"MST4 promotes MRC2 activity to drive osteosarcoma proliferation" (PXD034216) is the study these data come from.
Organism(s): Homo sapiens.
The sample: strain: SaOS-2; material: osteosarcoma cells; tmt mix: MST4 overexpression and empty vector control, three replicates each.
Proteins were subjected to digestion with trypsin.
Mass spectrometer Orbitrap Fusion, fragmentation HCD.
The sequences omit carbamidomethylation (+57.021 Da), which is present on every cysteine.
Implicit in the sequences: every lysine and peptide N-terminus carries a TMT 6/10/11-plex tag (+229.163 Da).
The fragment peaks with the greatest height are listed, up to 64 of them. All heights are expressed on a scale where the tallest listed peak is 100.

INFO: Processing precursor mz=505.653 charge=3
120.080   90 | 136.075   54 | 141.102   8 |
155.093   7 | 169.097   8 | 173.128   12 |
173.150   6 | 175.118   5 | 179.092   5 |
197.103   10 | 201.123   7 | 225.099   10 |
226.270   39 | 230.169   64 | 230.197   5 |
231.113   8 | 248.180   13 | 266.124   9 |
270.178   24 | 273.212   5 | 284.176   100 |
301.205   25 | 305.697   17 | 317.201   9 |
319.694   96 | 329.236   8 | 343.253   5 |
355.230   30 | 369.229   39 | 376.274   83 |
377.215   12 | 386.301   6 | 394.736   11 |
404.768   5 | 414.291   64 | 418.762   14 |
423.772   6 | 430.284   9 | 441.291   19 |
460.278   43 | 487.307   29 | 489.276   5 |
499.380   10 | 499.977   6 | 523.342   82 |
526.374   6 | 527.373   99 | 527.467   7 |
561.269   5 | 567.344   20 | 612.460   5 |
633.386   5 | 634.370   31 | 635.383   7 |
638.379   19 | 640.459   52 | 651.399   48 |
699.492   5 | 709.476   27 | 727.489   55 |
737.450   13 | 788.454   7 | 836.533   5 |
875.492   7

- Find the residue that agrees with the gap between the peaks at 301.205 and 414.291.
  Subtraction gives 113.086, which matches the residue mass of leucine or isoleucine (L/I) (113.084).

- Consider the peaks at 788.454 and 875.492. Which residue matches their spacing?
  Gap 87.038: serine (S), residue mass 87.032.

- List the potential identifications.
  ALLLSHQFK (prob. 99%)

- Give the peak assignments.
  imm F = 120.08, internal LS-CO = 173.13, internal SH-CO = 197.10, internal LS = 201.12, internal SH = 225.10, cleaved tag = 230.17, internal HQ = 266.12, a1 = 273.21, b1 = 301.21, y1 = 376.27, y4(2+) = 394.74, b2 = 414.29, b6-H2O(2+) = 423.77, a3 = 499.38, parent-NH3(3+) = 499.98, y2 = 523.34, b3 = 527.37, a4 = 612.46, y3-H2O = 633.39, y3-NH3 = 634.37, b4 = 640.46, y3 = 651.40, a5 = 699.49, b5-H2O = 709.48, b5 = 727.49, y4 = 788.45, y5 = 875.49